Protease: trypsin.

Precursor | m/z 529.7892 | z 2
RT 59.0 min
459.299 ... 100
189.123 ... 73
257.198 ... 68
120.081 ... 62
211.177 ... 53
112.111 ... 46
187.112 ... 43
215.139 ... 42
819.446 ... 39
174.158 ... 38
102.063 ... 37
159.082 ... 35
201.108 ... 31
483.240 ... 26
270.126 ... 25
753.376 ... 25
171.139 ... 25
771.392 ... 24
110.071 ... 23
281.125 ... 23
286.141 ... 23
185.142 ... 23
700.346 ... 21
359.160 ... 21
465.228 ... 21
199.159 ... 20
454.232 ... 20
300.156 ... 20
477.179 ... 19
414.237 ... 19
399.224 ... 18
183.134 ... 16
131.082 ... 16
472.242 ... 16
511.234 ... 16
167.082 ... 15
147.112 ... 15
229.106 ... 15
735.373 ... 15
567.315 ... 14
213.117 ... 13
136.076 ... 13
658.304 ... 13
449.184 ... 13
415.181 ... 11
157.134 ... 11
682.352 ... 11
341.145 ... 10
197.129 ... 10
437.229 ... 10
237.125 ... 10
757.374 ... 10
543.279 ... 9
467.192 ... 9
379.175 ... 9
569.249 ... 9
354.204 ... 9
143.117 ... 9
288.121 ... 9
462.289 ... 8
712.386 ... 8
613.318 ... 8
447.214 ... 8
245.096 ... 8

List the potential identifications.
GTEALLDAVVA
Estimated confidence: 99%

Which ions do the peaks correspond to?
m/z 189.12: y2+
m/z 288.12: b3+
m/z 359.16: b4+
m/z 472.24: b5+
m/z 700.35: b7+
m/z 771.39: b8+
m/z 341.15: b4-H2O+
m/z 454.23: b5-H2O+
m/z 567.32: b6-H2O+
m/z 682.35: b7-H2O+
m/z 753.38: b8-H2O+
m/z 131.08: a2+